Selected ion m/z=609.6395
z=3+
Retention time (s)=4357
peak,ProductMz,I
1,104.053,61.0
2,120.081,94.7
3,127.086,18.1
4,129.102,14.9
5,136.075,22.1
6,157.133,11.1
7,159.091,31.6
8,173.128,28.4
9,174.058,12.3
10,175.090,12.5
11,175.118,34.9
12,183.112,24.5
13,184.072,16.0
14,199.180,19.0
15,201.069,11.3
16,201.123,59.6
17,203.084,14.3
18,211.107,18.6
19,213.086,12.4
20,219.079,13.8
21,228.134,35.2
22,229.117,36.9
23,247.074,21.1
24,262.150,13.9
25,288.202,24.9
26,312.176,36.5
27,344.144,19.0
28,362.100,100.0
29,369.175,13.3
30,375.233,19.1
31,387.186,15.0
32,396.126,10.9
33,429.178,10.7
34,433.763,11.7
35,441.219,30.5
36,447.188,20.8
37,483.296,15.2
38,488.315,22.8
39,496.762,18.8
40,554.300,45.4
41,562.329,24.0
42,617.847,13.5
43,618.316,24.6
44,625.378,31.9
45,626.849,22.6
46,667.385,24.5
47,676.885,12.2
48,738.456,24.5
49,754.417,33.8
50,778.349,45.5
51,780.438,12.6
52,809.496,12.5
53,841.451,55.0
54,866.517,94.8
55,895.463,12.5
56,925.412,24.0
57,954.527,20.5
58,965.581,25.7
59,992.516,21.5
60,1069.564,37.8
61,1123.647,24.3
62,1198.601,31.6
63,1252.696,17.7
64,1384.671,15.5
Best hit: LNNTWEDLSSLLEHR
Reliability: 99%
Theoretical neutral mass: 1825.8959 Da
Error: +0.4 ppm
Explained intensity: 26%
Cleavages seen: 12 of 14
From protein: Dystrophin-like (LOC116295253, A0A6P8HTY3)
Location: 1670-1684
Labelled peaks: 159.09 = immonium W, 175.12 = y(1)+, 211.11 = b(2)-NH3+, 228.13 = b(2)+, 312.18 = y(2)+, 441.22 = y(3)+, 554.30 = y(4)+, 667.39 = y(5)+, 754.42 = y(6)+, 841.45 = y(7)+, 954.53 = y(8)+, 1069.56 = y(9)+, 1198.60 = y(10)+, 1384.67 = y(11)+
Probably co-isolated: MDDIVEGTVGALHILSR, 3+, precursor 609.32. Ions: 247.07 = b(2)+, 262.15 = y(2)+, 362.10 = b(3)+, 375.23 = y(3)+, 488.32 = y(4)+, 625.38 = y(5)+, 738.46 = y(6)+, 809.50 = y(7)+, 866.52 = y(8)+, 965.58 = y(9)+, 1123.65 = y(11)+, 1252.70 = y(12)+

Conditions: The specimen is from Actinia fragacea. Protein cleavage by trypsin. Run on Q Exactive HF.